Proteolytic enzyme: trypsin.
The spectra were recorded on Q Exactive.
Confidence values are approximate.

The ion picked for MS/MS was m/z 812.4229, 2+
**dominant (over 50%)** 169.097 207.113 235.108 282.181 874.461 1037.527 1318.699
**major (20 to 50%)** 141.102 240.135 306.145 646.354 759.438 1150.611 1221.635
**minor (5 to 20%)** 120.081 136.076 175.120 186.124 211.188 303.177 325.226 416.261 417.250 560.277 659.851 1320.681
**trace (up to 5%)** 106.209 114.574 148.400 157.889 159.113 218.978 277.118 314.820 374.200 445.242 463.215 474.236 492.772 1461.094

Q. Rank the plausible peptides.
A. SFAPALYDLTELQR, probability 99%

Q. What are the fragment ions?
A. immonium F at 120.081, immonium Y at 136.076, int(AP-CO) at 141.102, int(AP) at 169.097, y1 at 175.120, a2 at 207.113, b2 at 235.108, int(APA) at 240.135, int(PAL) at 282.181, y2 at 303.177, b3 at 306.145, y3 at 416.261, int(PALY) at 445.242, int(ALYD) at 463.215, b5 at 474.236, y5 at 646.354, y11(2+) at 659.851, y6 at 759.438, y7 at 874.461, y8 at 1037.527, y9 at 1150.611, y10 at 1221.635, y11 at 1318.699

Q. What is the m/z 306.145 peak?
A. m/z 306.145 is labelled b3, which refers to the first 3 residues (SFA), charge 1+.

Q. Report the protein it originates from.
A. DNA topoisomerase 3 (topB, P96583), residues 268 to 281.

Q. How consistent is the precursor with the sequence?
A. Calculation gives m/z 812.4225, hence an error of +0.5 ppm.

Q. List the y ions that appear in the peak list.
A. y1, y2, y3, y5, y6, y7, y8, y9, y10 and y11.